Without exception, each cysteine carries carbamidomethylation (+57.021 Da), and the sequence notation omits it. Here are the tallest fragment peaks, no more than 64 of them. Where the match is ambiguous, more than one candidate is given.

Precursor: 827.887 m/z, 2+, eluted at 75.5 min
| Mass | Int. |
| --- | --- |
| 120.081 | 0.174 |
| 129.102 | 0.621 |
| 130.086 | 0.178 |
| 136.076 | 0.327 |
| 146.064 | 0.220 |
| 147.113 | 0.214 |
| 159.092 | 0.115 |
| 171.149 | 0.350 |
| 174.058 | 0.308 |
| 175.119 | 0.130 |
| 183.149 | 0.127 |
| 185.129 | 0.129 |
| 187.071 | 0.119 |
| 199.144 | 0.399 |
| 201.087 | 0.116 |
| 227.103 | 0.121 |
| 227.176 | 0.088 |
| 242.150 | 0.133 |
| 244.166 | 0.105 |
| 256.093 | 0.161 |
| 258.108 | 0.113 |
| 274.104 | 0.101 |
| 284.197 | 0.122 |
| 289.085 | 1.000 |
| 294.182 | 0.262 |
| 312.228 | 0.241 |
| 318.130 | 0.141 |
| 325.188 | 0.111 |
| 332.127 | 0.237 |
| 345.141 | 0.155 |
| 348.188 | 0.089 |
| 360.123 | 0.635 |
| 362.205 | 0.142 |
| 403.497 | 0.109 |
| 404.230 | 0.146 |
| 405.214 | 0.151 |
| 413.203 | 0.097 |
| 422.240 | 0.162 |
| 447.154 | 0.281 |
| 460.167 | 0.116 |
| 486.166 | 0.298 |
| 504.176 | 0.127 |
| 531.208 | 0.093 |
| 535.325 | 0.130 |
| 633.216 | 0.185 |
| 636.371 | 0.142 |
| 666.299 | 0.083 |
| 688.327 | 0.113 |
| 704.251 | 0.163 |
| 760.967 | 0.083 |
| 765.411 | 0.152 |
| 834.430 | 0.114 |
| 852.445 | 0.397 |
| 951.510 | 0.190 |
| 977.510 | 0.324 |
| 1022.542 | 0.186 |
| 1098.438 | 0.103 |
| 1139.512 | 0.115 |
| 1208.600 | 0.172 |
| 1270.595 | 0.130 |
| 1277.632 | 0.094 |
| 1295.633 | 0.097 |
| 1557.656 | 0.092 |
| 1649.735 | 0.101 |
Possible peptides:
1. [Acetyl]-MDASGEAVSETLQFK (99%)
Modified residues: acetylation on the N-terminus; Molecular formula: C70H111N17O27S; Calculated mass: 1653.7556 Da; Backbone bonds with an ion: 14 of 14; Neutral mass: 1653.759 Da; Residues the ladder does not order: none
Assigned peaks: {"Imm-F": 120.08, "y_1-H2O": 129.10, "y_1-NH3": 130.09, "a_1": 146.06, "y_1": 147.11, "b_1": 174.06, "internal DA": 187.07, "internal EA": 201.09, "internal LQ": 242.15, "internal DAS-H2O": 256.09, "internal GEA": 258.11, "internal DAS": 274.10, "b_2": 289.09, "y_2": 294.18, "internal SET": 318.13, "a_3": 332.13, "internal ASGE": 345.14, "b_3": 360.12, "y_3-H2O": 404.23, "y_3-NH3": 405.21, "y_3": 422.24, "b_4": 447.15, "b_5-H2O": 486.17, "b_5": 504.18, "y_4": 535.33, "b_6": 633.22, "y_5": 636.37, "b_7": 704.25, "y_6": 765.41, "y_7-H2O": 834.43, "y_7": 852.45, "y_8": 951.51, "y_9": 1022.54, "y_11": 1208.60, "y_12-H2O": 1277.63, "y_12": 1295.63}

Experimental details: This sample is of Homo sapiens origin. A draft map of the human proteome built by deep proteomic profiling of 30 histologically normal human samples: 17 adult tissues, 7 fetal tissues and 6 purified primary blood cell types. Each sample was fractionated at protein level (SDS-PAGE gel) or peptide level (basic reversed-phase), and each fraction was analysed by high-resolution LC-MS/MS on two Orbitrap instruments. Experimental condition: clinical group: histologically normal; time: adult; material: testis; extract: basic reversed-phase peptide fractionation; method: basic reversed-phase fractionation, LTQ Orbitrap Elite; fraction: 06. The method of fragmentation was HCD.